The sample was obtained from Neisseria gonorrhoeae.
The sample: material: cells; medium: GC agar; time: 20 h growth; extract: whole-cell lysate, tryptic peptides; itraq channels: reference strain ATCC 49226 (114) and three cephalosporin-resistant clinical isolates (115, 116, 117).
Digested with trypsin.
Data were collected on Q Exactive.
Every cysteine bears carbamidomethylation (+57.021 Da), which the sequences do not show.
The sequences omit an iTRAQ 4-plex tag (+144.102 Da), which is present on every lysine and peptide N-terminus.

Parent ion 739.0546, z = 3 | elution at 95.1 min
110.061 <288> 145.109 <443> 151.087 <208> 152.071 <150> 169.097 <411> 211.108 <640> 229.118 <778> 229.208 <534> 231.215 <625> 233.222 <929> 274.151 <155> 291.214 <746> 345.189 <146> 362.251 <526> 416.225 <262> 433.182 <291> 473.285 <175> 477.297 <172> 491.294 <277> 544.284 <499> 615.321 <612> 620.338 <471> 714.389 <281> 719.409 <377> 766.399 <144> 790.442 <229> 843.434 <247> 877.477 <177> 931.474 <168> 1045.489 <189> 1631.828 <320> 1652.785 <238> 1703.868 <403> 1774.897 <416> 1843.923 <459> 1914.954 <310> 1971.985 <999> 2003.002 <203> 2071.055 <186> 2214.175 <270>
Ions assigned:
1971.985 y16
291.214 y1
145.109 cleaved tag
719.409 y4
477.297 y2
Best match: VPMLSESVSEGTLLEWK and a sodium ion in place of a proton (+21.982 Da), position not fixed by the fragments
Estimated confidence: very weak, 30%
Competing matches: PNLTSHSSCTRARTNPK (very weak, 20%)
Neutral mass: 2214.142 Da